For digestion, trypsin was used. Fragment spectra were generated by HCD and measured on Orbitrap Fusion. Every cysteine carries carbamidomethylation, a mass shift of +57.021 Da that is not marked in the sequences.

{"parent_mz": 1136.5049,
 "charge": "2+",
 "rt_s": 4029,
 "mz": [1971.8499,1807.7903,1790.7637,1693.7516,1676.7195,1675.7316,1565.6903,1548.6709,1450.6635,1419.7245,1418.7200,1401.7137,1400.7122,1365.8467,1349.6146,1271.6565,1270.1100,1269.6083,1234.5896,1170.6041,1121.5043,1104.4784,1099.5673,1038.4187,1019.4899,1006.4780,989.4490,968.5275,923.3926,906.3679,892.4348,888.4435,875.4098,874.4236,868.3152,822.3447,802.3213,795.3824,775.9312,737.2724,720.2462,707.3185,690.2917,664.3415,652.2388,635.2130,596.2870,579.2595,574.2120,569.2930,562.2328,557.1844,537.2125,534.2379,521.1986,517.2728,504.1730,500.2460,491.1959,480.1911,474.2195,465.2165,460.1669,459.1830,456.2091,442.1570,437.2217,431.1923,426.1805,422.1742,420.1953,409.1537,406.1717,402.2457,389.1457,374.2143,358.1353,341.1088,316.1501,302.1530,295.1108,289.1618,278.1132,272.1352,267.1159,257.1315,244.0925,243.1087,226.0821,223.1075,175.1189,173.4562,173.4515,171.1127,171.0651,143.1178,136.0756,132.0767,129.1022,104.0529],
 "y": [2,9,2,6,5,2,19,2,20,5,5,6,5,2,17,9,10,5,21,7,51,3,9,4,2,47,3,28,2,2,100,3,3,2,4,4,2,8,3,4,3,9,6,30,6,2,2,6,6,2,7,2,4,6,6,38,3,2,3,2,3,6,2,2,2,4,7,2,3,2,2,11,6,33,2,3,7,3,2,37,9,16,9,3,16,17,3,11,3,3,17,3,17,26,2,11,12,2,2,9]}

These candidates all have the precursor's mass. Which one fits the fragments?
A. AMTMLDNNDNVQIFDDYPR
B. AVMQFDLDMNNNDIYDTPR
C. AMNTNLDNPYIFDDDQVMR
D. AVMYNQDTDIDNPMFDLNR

D (AVMYNQDTDIDNPMFDLNR).

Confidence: very high
Assigned peaks:
ion	m/z
imm M	104.0529
imm Y	136.0756
a2+	143.1178
b2+	171.1127
y1+	175.1189
int NQ	243.1087
int QD	244.0925
int MY-CO	267.1159
y2-NH3+	272.1352
int YN	278.1132
y2+	289.1618
int MY	295.1108
b3+	302.1530
int NQD	358.1353
y3+	402.2457
int YNQ	406.1717
int MYN	409.1537
a4+	437.2217
int NQDT	459.1830
int QDTD	460.1669
b4+	465.2165
int PMFD	491.1959
y4-NH3+	500.2460
y4+	517.2728
int YNQD	521.1986
int MYNQ	537.2125
b5-NH3+	562.2328
b5+	579.2595
y5+	664.3415
b6-NH3+	690.2917
b6+	707.3185
y6+	795.3824
b7+	822.3447
y7-H2O+	874.4236
y7-NH3+	875.4098
y7+	892.4348
b8-NH3+	906.3679
b8+	923.3926
y8-NH3+	989.4490
y8+	1006.4780
b9+	1038.4187
y9-NH3+	1104.4784
y9+	1121.5043
y10+	1234.5896
y11+	1349.6146
y12+	1450.6635
y13-NH3+	1548.6709
y13+	1565.6903
y14-H2O+	1675.7316
y14-NH3+	1676.7195
y14+	1693.7516
y15-NH3+	1790.7637
y15+	1807.7903